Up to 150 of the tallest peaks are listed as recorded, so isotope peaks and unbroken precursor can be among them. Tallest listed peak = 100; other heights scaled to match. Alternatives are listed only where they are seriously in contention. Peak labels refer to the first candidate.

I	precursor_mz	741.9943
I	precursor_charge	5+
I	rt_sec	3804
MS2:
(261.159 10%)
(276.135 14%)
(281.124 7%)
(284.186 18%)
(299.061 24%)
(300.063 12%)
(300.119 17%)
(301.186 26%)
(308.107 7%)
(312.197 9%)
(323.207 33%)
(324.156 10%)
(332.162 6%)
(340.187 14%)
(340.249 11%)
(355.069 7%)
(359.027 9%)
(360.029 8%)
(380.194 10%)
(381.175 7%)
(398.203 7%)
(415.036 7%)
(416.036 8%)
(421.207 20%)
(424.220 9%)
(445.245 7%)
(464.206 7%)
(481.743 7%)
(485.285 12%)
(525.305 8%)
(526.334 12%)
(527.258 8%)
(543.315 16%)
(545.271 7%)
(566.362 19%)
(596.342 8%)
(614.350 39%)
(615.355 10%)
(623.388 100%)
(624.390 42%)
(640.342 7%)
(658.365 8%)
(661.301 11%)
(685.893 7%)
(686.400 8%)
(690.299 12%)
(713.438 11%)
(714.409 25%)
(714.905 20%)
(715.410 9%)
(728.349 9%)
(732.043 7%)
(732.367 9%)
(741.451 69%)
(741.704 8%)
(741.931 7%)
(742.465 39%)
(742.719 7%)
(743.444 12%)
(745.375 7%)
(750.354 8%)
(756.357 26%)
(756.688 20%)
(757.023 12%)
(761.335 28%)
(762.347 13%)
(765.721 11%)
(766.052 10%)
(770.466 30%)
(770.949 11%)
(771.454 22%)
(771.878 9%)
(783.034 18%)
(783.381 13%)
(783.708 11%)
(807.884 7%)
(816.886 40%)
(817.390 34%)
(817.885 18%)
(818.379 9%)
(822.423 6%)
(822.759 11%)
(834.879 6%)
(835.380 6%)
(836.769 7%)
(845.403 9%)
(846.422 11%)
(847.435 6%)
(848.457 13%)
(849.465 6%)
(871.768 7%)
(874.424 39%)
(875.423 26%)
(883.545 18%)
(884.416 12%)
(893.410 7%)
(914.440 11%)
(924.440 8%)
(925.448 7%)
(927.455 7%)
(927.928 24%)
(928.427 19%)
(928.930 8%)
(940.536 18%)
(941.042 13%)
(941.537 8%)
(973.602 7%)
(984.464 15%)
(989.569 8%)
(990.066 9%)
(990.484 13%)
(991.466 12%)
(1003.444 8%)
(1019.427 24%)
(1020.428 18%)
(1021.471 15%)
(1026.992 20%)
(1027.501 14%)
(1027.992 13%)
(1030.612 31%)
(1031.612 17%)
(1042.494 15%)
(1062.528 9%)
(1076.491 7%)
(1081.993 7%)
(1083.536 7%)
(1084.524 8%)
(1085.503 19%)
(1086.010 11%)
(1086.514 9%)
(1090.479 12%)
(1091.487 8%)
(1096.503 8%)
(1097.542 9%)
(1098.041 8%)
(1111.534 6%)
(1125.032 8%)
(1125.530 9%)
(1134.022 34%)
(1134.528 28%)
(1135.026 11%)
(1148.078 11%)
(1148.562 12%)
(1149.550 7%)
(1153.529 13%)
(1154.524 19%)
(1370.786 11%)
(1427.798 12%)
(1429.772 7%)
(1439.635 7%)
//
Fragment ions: 301.186: y_2 | 526.334: y_4 | 623.388: y_5 | 312.197: y_5++ | 770.466: y_6 | 883.545: y_7 | 1030.612: y_8 | 1370.786: y_12 | 685.893: y_12++ | 1427.798: y_13 | 714.409: y_13++ | 770.949: y_14++ | 940.536: y_17++ | 543.315: b_5 | 614.350: b_6 | 816.886: b_15++ | 1026.992: b_19++ | 1083.536: b_20++ | 525.305: b_5-H2O | 596.342: b_6-H2O | 1042.494: b_10-NH3 | 728.349: b_14-NH3++ | 807.884: b_15-H2O++ | 323.207: internal PPK | 324.156: internal PPE | 340.187: internal PEL | 421.207: internal PPPE | 661.301: internal PSTC(+57.02)SK | 615.355: b_6 13C | 624.390: y_5 13C | 686.400: y_12++ 13C | 714.905: y_13++ 13C | 715.410: y_13++ 13C2 | 817.390: b_15++ 13C | 817.885: b_15++ 13C2 | 941.042: y_17++ 13C | 941.537: y_17++ 13C2 | 1027.501: b_19++ 13C | 1031.612: y_8 13C
Sequences that fit: {"VDKTVAPSTC(+57.02)SKPTC(+57.02)PPPELLGGPSVFIFPPKPK(+57.02)": "outside chance", "VDKTVAPSTC(+57.02)SKPTC(+57.02)PPPELLGGPSVFIFPPK(+57.02)PK": "outside chance"}
Positional isomers that this scan does not fully resolve.
Observed mass: 3704.935 Da

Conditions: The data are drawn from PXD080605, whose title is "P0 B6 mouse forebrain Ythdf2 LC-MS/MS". Species: Mus musculus. Digest: trypsin. Mass spectrometer Q Exactive Plus, fragmentation HCD.